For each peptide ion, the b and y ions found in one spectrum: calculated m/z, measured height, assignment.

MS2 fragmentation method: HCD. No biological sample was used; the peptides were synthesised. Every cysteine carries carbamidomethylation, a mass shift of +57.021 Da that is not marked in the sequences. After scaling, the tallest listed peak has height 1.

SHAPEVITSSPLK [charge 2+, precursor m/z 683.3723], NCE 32
147.113|0.040 y1
225.098|1.000 b2
260.197|0.010 y2
296.135|0.700 b3
357.250|0.120 y3
444.282|0.070 y4
531.314|0.060 y5
535.808|0.020 y10++
621.299|0.030 b6
632.361|0.100 y6
639.856|0.020 y12++
734.383|0.020 b7
745.445|0.060 y7
844.514|0.050 y8
973.556|0.030 y9
1070.609|0.610 y10
1141.646|0.260 y11

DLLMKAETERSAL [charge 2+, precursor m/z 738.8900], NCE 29
132.102|0.030 y1
229.118|0.650 b2
342.202|0.730 b3
446.272|0.070 y4
473.243|0.080 b4
502.772|0.240 y9++
568.292|0.300 y10++
575.315|0.040 y5
594.308|0.060 b10++
624.834|0.250 y11++
637.824|0.040 b11++
672.375|0.120 b6
673.343|0.140 b12++
676.362|0.180 y6
681.376|0.150 y12++
801.417|0.030 b7
805.405|0.360 y7
876.442|1.000 y8
902.465|0.030 b8
1004.537|0.610 y9
1135.578|0.370 y10
1248.662|0.050 y11

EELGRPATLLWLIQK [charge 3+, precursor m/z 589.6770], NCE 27
147.113|0.150 y1
259.092|0.140 b2
275.171|0.160 y2
344.213|0.130 y5++
388.255|0.250 y3
400.755|0.130 y6++
501.340|0.370 y4
633.846|0.080 b11++
687.419|1.000 y5
698.427|0.460 y12++
754.969|0.790 y13++
800.503|0.510 y6
913.587|0.090 y7
967.521|0.110 b9
1080.605|0.090 b10

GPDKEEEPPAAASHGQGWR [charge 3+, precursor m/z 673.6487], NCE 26
155.081|0.043 b2
175.119|0.057 y1
270.108|0.129 b3
370.683|0.129 y6++
398.203|0.200 b4
414.199|0.114 y7++
418.220|0.029 y3
441.696|0.086 b8++
449.718|0.086 y8++
485.236|0.086 y9++
490.222|0.043 b9++
525.741|0.114 b10++
527.246|0.171 b5
546.278|0.043 y4
561.259|0.171 b11++
569.281|0.071 y11++
596.778|0.100 b12++
603.300|0.257 y5
617.807|1.000 y12++
640.294|0.057 b13++
656.289|0.157 b6
682.329|0.157 y13++
708.823|0.114 b14++
737.334|0.057 b15++
740.359|0.200 y6
746.850|0.243 y14++
785.331|0.329 b7
801.363|0.014 b16++
811.371|0.414 y15++
827.391|0.200 y7
875.419|0.071 y16++
882.384|0.029 b8
898.428|0.129 y8
922.914|0.057 b18++
932.932|0.086 y17++
969.465|0.071 y9
1040.502|0.043 y10
1050.474|0.043 b10
1121.511|0.029 b11
1137.555|0.043 y11
1192.548|0.014 b12
1279.580|0.043 b13

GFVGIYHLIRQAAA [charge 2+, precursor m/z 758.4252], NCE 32
161.092|0.280 y2
205.097|0.350 b2
304.166|0.250 b3
361.187|0.600 b4
440.262|0.380 y8++
516.289|0.420 y5
521.793|0.210 y9++
578.835|0.180 b10++
606.846|0.240 y11++
629.373|0.520 y6
642.864|0.390 b11++
656.380|0.350 y12++
678.383|0.370 b12++
713.901|0.350 b13++
742.457|0.580 y7
879.516|0.910 y8
887.477|0.170 b8
1042.579|1.000 y9
1212.685|0.590 y11

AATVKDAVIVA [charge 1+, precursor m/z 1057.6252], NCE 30
244.129|0.570 b3
343.198|0.370 b4
471.293|0.100 b5
586.320|0.480 b6
657.357|0.940 b7
715.435|0.090 y7
756.425|1.000 b8
869.509|0.610 b9
968.578|0.350 b10

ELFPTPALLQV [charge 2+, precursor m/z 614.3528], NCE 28
118.086|0.230 y1
243.134|0.670 b2
246.145|0.540 y2
359.229|0.130 y3
390.202|0.170 b3
640.403|0.380 y6
756.393|0.340 b7
838.503|0.480 y8
869.477|1.000 b8
982.561|0.350 b9
985.572|0.180 y9

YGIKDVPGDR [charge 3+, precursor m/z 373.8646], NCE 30
175.119|0.390 y1
221.092|0.070 b2
222.614|0.520 y4++
289.153|0.040 b5++
290.146|0.040 y2
334.176|0.020 b3
347.167|0.660 y3
393.709|0.100 y7++
444.220|1.000 y4
462.271|0.020 b4
478.762|0.040 y9++
543.289|0.110 y5
577.298|0.180 b5
658.315|0.150 y6
676.366|0.070 b6
786.410|0.040 y7

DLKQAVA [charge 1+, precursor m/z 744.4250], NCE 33
189.123|0.090 y2
357.213|0.360 b3
388.219|0.160 y4
485.272|1.000 b4
516.314|0.280 y5
556.309|0.960 b5
655.377|0.680 b6